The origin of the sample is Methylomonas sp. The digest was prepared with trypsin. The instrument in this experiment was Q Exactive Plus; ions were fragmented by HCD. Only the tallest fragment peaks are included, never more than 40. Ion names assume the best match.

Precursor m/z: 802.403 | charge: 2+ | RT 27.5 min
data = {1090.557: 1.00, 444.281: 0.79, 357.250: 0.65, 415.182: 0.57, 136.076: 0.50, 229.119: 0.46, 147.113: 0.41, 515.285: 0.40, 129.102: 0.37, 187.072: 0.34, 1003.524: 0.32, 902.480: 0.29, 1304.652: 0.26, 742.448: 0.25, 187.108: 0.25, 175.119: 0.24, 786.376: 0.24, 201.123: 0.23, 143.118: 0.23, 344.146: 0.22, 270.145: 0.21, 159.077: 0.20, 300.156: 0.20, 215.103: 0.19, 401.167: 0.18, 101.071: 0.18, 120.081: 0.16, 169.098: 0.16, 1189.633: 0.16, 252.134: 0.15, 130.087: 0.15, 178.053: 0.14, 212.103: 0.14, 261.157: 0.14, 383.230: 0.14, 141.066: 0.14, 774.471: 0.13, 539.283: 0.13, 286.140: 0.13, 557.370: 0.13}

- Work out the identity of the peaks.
  101.071 immonium Q, 129.102 y1-H2O, 130.087 y1-NH3, 147.113 y1, 159.077 a2, 169.098 internal-VS-H2O, 187.072 b2, 187.108 internal-VS, 201.123 internal-IS, 215.103 internal-DV, 229.119 internal-DI, 300.156 b3, 344.146 internal-DID, 357.250 y3, 415.182 b4, 444.281 y4, 557.370 y5, 742.448 y7, 902.480 y8, 1003.524 y9, 1090.557 y10, 1189.633 y11, 1304.652 y12

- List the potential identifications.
  ADIDVSTC(cam)GQISPLK (99%)

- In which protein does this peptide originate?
  S-adenosylmethionine decarboxylase proenzyme (speD, A0A177MAQ6, Methylomonas methanica), residues 131 to 145; number of other genes with the same peptide: 1.

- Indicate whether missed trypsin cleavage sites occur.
  There are none.

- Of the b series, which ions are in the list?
  b2, b3 and b4.

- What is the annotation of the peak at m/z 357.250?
  The identity of the m/z 357.250 peak is y3: the last 3 residues (PLK), charge 1+.